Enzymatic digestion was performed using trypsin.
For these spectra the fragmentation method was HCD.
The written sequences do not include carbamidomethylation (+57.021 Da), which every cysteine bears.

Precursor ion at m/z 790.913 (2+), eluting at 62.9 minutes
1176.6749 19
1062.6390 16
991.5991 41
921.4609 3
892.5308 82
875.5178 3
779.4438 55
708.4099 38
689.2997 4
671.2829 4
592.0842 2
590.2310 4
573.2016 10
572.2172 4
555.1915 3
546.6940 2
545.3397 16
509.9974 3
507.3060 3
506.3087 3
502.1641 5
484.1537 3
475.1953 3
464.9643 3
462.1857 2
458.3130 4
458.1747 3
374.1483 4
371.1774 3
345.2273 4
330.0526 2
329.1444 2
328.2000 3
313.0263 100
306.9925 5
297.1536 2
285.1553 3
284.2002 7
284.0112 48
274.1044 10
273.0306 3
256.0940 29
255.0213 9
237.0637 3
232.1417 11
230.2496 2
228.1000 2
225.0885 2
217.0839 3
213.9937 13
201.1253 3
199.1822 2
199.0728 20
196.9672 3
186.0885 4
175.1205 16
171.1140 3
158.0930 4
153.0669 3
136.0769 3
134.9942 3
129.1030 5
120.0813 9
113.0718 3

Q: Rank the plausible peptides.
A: DTGMNAVIAYSIIGR
Certainty: 0.99

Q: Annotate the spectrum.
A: imm(Y) = 136.0769 | y1-NH3+ = 158.0930 | internal-AV = 171.1140 | y1+ = 175.1205 | internal-NA = 186.0885 | b2-H2O+ = 199.0728 | internal-SI = 201.1253 | b2+ = 217.0839 | y2+ = 232.1417 | b3-H2O+ = 256.0940 | b3+ = 274.1044 | internal-AVI = 284.2002 | y3-NH3+ = 328.2000 | y3+ = 345.2273 | y4+ = 458.3130 | b5-NH3+ = 502.1641 | y5+ = 545.3397 | b6-H2O+ = 572.2172 | b6-NH3+ = 573.2016 | b6+ = 590.2310 | b7-H2O+ = 671.2829 | b7+ = 689.2997 | y6+ = 708.4099 | y7+ = 779.4438 | y8-NH3+ = 875.5178 | y8+ = 892.5308 | y9+ = 991.5991 | y10+ = 1062.6390 | y11+ = 1176.6749

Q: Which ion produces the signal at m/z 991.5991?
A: The annotation at m/z 991.5991 is y9+, which stands for the last 9 residues (VIAYSIIGR), charge 1+.

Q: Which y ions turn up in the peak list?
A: y1, y2, y3, y4, y5, y6, y7, y8, y9, y10 and y11.